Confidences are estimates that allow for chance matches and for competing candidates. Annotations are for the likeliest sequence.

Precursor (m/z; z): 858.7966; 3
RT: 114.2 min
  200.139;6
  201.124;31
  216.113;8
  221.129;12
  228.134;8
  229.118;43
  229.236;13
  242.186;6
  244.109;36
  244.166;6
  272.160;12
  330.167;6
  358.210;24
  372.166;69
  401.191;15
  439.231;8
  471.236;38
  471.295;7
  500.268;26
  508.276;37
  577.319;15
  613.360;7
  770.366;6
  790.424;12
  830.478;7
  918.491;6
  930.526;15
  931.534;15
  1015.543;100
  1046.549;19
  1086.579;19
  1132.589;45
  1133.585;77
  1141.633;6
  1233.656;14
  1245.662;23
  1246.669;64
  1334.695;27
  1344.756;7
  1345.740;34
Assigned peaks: 577.319 y5, 790.424 y7, 918.491 y8, 1015.543 y9, 508.276 y9 2+, 1086.579 y10, 1233.656 y11, 1334.695 y12, 229.118 b2, 330.167 b3, 500.268 b5, 613.360 b6, 1141.633 b11, 201.124 a2, 272.160 internal TGI, 439.231 internal PQNV
Sequence: VETGIIKPGM(+15.99)VVTFAPQNVTTEVK
ID confidence: high
Chemical formula: C115H192N28O36S | Bond coverage: 12 of 23 | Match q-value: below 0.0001 | Organism: Caenorhabditis elegans | Observed mass: 2573.368 Da | Residues the ladder does not order: V1-E2, G4-I5, K7-V11, N18-V19, T20-K24

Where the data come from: Sample species: Caenorhabditis elegans. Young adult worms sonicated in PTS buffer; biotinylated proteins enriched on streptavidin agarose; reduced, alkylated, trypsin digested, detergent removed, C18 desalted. Conditions of this sample: material: whole animals, neuronal proteins labelled by TurboID; genotype: pan-neuronal pkc-1(A160E) gain of function; pan-neuronal TurboID; time: young adult; extract: streptavidin-enriched proteins, total peptides. Enzyme used for proteolysis: trypsin. Acquisition details: instrument Q Exactive HF, fragmentation HCD.